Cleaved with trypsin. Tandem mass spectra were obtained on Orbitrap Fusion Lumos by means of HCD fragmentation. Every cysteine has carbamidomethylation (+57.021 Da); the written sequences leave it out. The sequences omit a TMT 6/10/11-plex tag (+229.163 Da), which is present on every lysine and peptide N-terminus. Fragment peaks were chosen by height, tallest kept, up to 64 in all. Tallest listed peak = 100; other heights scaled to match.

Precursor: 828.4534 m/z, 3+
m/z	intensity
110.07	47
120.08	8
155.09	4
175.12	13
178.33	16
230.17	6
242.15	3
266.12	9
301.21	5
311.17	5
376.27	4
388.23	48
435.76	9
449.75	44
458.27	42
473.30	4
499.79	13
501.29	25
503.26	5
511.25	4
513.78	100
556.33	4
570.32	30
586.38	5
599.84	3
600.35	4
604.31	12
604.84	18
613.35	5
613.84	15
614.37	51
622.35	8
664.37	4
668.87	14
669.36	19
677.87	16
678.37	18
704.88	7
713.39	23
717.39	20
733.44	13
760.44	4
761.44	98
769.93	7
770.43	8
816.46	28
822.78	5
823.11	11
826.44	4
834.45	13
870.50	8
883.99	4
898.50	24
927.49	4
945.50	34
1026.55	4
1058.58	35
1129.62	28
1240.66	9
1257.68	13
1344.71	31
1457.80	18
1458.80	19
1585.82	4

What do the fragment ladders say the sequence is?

Charge 3+ and m/z 828.4534 put the neutral mass of the precursor at 2482.338 Da.

Reading the y ions from the C-terminus, with water plus a proton (19.018) as the start:
y1 175.12: +156.10 = R
y? 388.23: +213.11 = possibly G + R, or N + V
y? 503.26: +115.03 = D
y? 604.31: +101.05 = T
y? 717.39: +113.08 = L/I
y? 816.46: +99.07 = V
y? 945.50: +129.04 = E
y? 1058.58: +113.08 = L/I
y? 1129.62: +71.04 = A
y? 1257.68: +128.06 = Q
y? 1344.71: +87.03 = S
y? 1457.80: +113.09 = L/I
From the last y ion to the whole peptide (MH+): 1025.55 = a gap that this step does not resolve

Here is the b series, read from the N-terminus and starting from a proton (1.007):
b1 301.21: +300.20 = A with the terminal +229.16
b3 501.29: +200.08 = possibly A + E
b4 614.37: +113.08 = L/I
b5 761.44: +147.07 = F
b6 898.50: +137.06 = H
b7 1026.55: +128.05 = Q

The steps fix A<200.08>LFHQLSQALEVLTD<213.11>R, where a mass stands for residues that they leave open. Each L may be isoleucine.

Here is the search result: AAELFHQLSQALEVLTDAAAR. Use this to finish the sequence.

AE accounts for the 200.08 gap (calc. 200.080).
AAA accounts for the 213.11 gap (calc. 213.111).
The whole peptide comes to 2482.338 Da, against 2482.338 measured.

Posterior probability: 99%
Peak labels: immonium H (110.07), immonium F (120.08), y1 (175.12), whole tag (230.17), int. QL (242.15), int. HQ (266.12), b1 (301.21), y4 (388.23), b6^2 (449.75), a3 (473.30), b3 (501.29), y5 (503.26), b7^2 (513.78), b8^2 (570.32), a4 (586.38), y6 (604.31), b9-H2O^2 (604.84), b9^2 (613.84), b4 (614.37), b10-H2O^2 (668.87), b10-H2O^2 iso1 (669.36), b10^2 (677.87), b10^2 iso1 (678.37), b11-NH3^2 (704.88), b11^2 (713.39), y7 (717.39), a5 (733.44), b5 (761.44), b12^2 (769.93), b12^2 iso1 (770.43), y8 (816.46), prec-NH3^3 (822.78), prec-NH3^3 iso1 (823.11), b13^2 (834.45), a6 (870.50), b14^2 (883.99), b6 (898.50), y9-H2O (927.49), y9 (945.50), b7 (1026.55), y10 (1058.58), y11 (1129.62), y12-NH3 (1240.66), y12 (1257.68), y13 (1344.71), y14 (1457.80), y14 iso1 (1458.80)